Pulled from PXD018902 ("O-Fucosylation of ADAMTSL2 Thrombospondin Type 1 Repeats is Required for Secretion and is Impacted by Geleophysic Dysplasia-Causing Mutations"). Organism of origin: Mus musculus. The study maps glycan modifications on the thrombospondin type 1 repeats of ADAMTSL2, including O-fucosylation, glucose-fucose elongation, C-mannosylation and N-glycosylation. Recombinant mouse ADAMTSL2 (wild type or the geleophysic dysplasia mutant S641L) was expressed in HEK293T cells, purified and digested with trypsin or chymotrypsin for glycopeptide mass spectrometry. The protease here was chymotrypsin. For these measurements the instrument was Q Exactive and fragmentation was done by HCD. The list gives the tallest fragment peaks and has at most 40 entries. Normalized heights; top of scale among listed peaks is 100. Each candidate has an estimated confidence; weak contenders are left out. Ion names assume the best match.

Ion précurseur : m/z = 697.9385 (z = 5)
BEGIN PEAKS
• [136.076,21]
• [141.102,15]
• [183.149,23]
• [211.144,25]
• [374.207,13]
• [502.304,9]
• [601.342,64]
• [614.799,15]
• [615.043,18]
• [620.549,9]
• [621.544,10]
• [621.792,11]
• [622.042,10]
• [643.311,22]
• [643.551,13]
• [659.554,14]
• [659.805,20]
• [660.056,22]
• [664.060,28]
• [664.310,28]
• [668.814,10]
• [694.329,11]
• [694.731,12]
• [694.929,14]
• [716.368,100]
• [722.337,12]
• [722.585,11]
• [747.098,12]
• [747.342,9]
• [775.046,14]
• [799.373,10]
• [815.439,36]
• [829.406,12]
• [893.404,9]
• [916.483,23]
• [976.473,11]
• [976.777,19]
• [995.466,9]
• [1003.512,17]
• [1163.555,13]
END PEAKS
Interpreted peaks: none
Proposed peptide: not identified
Precursor neutral mass: 3484.656 Da